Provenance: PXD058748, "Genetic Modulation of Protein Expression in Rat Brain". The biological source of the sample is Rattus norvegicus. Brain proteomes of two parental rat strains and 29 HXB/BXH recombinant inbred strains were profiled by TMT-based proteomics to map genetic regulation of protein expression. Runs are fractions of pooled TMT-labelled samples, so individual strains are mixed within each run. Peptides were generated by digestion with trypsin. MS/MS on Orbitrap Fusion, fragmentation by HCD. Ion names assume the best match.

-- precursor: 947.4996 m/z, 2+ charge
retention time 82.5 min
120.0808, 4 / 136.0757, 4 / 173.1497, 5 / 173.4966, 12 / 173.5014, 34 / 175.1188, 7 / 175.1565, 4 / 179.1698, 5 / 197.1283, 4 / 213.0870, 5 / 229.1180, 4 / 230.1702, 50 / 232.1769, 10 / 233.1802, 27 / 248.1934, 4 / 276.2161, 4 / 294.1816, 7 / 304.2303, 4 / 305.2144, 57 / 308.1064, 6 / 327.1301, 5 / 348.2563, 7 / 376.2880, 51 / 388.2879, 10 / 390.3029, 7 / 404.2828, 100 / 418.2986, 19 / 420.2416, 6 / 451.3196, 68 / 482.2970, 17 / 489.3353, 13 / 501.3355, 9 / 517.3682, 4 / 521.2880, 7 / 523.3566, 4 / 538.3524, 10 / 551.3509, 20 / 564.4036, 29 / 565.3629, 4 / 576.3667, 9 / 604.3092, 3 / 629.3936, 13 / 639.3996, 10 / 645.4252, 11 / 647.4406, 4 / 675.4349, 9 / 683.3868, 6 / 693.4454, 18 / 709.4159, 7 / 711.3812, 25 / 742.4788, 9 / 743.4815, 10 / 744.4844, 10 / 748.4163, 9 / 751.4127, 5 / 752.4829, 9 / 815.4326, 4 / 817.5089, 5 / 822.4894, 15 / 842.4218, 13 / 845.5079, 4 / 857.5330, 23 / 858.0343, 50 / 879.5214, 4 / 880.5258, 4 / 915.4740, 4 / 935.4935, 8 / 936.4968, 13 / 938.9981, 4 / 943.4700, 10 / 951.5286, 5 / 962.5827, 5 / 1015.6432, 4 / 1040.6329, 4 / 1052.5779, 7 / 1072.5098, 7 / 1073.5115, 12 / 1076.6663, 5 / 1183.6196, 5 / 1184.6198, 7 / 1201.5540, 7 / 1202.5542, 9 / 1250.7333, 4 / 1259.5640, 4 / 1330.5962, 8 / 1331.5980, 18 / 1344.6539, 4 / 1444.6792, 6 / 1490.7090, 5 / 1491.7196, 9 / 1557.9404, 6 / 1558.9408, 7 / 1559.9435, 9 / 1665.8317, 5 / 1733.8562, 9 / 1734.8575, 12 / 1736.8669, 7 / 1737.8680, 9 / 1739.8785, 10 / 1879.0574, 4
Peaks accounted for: 451.3196 y1+ | 564.4036 y2+ | 693.4454 y3+ | 822.4894 y4+ | 951.5286 y5+ | 1052.5779 y6+ | 1183.6196 y7+ | 1490.7090 y9+ | 404.2828 b1+ | 551.3509 b2+ | 711.3812 b3+ | 842.4218 b4+ | 943.4700 b5+ | 1072.5098 b6+ | 1201.5540 b7+ | 1330.5962 b8+ | 675.4349 y3-H2O+ | 376.2880 a1+ | 523.3566 a2+ | 683.3868 a3+ | 915.4740 a5+ | 120.0808 imm F | 305.2144 cleaved tag | 1184.6198 y7+ isotope | 1202.5542 b7+ isotope
Plausible peptides:
1) (+304.21)-VFC(+57.02)MTEEELK(+304.21) (prob. 0.99)
Modified residues: a TMTpro tag on the N-terminus, carbamidomethylation on C3 and a TMTpro tag on K10
Elemental formula: C71[13C]14H138N14[15N]4O25S2
Calculated mass: 1892.9873 Da
Error: -1.4 ppm
Explained intensity: 42%
Cleavages seen: 9 of 9
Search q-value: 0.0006
Organism: Rattus norvegicus
Observed mass: 1892.985 Da
Order not shown by the fragments: none